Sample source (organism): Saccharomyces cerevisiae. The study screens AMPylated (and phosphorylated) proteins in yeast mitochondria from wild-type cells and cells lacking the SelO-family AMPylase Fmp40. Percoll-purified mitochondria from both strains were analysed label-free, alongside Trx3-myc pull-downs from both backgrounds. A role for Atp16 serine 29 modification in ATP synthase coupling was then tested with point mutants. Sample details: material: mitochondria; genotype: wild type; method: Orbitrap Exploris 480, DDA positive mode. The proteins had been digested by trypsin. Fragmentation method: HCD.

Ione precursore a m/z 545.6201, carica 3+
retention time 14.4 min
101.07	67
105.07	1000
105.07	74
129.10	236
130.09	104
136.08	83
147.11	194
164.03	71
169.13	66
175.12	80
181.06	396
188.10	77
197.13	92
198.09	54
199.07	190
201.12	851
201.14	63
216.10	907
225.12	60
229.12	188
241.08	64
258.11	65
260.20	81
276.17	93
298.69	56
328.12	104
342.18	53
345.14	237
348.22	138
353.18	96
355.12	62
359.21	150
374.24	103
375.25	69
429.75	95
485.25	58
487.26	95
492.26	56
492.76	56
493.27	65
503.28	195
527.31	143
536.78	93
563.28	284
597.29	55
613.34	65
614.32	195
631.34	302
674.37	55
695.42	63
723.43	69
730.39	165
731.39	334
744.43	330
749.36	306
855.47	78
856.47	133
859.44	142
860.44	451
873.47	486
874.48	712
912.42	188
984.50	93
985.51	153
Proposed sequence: RQNKPVYWGTETR
Confidence in the match: 90%
Alternative assignments: n/a
Modified residues: none | Precursor mass error: +3.7 ppm | Intensity explained: 12% | Backbone bonds with an ion: 6 of 12 | Protein match: Isoleucine--tRNA ligase, mitochondrial (ISM1, P48526) | Protein positions: 217-229 | Protein's organism: Saccharomyces cerevisiae | Residues the ladder does not order: R1-K4, P5-V6, G9-E11
Peak identities:
101.07	67 [Q immonium]
105.07	1000 [n/a]
105.07	74 [n/a]
129.10	236 [n/a]
130.09	104 [n/a]
136.08	83 [Y immonium]
147.11	194 [n/a]
164.03	71 [n/a]
169.13	66 [n/a]
175.12	80 [y1]
181.06	396 [n/a]
188.10	77 [n/a]
197.13	92 [n/a]
198.09	54 [n/a]
199.07	190 [n/a]
201.12	851 [n/a]
201.14	63 [n/a]
216.10	907 [n/a]
225.12	60 [n/a]
229.12	188 [n/a]
241.08	64 [n/a]
258.11	65 [n/a]
260.20	81 [n/a]
276.17	93 [y2]
298.69	56 [n/a]
328.12	104 [n/a]
342.18	53 [n/a]
345.14	237 [n/a]
348.22	138 [n/a]
353.18	96 [n/a]
355.12	62 [n/a]
359.21	150 [n/a]
374.24	103 [n/a]
375.25	69 [n/a]
429.75	95 [n/a]
485.25	58 [n/a]
487.26	95 [n/a]
492.26	56 [n/a]
492.76	56 [n/a]
493.27	65 [n/a]
503.28	195 [n/a]
527.31	143 [b4]
536.78	93 [b8²⁺]
563.28	284 [y5]
597.29	55 [n/a]
613.34	65 [n/a]
614.32	195 [n/a]
631.34	302 [n/a]
674.37	55 [n/a]
695.42	63 [n/a]
723.43	69 [b6]
730.39	165 [n/a]
731.39	334 [n/a]
744.43	330 [n/a]
749.36	306 [y6]
855.47	78 [n/a]
856.47	133 [n/a]
859.44	142 [n/a]
860.44	451 [n/a]
873.47	486 [n/a]
874.48	712 [n/a]
912.42	188 [y7]
984.50	93 [n/a]
985.51	153 [n/a]
Likely co-fragmented peptide: SQELQENIK/2 at m/z 544.79, with 147.11 y1, 216.10 b2, 260.20 y2, 345.14 b3, 374.24 y3, 503.28 y4, 744.43 y6, 873.47 y7